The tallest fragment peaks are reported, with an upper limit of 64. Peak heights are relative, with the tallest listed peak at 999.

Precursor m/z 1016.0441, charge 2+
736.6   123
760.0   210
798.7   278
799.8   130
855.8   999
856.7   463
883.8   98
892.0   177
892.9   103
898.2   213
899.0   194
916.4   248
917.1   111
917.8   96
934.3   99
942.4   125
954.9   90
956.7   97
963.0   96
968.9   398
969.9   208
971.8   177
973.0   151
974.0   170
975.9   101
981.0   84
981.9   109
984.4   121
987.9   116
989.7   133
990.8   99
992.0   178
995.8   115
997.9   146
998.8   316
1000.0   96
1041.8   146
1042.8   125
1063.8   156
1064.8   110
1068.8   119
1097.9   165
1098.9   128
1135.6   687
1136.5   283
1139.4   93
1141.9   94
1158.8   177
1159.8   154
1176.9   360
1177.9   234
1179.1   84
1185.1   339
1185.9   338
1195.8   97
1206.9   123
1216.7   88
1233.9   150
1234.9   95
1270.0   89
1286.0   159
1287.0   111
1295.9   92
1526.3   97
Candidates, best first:
1. FLLDEQTSEIGPTNVVLR - probable
Modified residues: none | Calculated mass: 2030.0684 Da | Precursor error: +2.6 ppm | Bonds covered: 6 of 17 | Neutral mass: 2030.074 Da | Peptide ends: one end was not made by the enzyme
What each peak is:
- 798.7: y7
- 855.8: y8
- 968.9: y9
- 1097.9: y10
- 1185.1: y11
- 1286.0: y12
- 1063.8: b9
- 1176.9: b10
- 1233.9: b11
- 1158.8: b10-H2O
- 799.8: y7 iso1
- 856.7: y8 iso1
- 969.9: y9 iso1
- 1064.8: b9 iso1
- 1098.9: y10 iso1
- 1177.9: b10 iso1
- 1234.9: b11 iso1
- 1287.0: y12 iso1

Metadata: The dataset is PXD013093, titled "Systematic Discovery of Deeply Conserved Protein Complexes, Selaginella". Sampled organism(s): Selaginella moellendorffii. Co-fractionation mass spectrometry of a native protein extract from the spike moss Selaginella moellendorffii to discover conserved protein complexes. One extract from green tissue was separated by size exclusion chromatography and by a triple-column ion exchange series, and each fraction was analysed by LC-MS/MS. Experimental condition: run type: fraction series; material: green tissue; extract: native protein extract, size exclusion chromatography; fraction: SEC fraction 26. Digested with trypsin. The mass spectrometer used for acquisition was Orbitrap Fusion Lumos. Fragment tolerance: 0.5 m/z.